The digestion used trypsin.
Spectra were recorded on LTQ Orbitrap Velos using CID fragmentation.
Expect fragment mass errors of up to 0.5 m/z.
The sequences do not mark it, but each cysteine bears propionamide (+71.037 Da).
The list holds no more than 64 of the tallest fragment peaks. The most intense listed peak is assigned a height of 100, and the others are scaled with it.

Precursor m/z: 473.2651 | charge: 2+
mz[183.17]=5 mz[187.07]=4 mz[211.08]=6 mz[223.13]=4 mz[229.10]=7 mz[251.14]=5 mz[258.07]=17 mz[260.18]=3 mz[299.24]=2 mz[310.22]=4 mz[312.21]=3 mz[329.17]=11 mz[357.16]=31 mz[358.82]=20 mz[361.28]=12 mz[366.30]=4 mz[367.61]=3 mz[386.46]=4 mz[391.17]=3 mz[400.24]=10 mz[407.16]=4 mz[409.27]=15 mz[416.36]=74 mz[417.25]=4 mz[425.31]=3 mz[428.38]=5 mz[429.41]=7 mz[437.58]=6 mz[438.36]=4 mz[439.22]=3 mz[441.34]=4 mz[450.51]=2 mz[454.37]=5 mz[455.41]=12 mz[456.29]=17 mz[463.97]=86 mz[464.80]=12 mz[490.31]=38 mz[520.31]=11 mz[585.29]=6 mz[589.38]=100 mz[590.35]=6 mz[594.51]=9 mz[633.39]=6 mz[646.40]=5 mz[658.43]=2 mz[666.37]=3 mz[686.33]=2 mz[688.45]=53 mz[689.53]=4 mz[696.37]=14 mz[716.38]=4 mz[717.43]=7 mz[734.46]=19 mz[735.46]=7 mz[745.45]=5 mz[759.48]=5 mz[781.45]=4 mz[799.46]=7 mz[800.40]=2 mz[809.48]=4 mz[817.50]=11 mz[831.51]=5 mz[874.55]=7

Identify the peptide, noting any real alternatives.
#1 AGEVVETLK - 0.99

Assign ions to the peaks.
ion	m/z
y5	589.38
p-H2O 2+	463.97
y6	688.45
y4	490.31
b4	357.16
b5	456.29
b3	258.07
y7 2+	409.27
y3	361.28
a4	329.17
y7	817.50
y7-H2O 2+	400.24
y8	874.55
y5 isotope	590.35
b6	585.29
b8-H2O	781.45
y6 isotope	689.53
y2	260.18
b7	686.33

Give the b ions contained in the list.
b3, b4, b5, b6 and b7.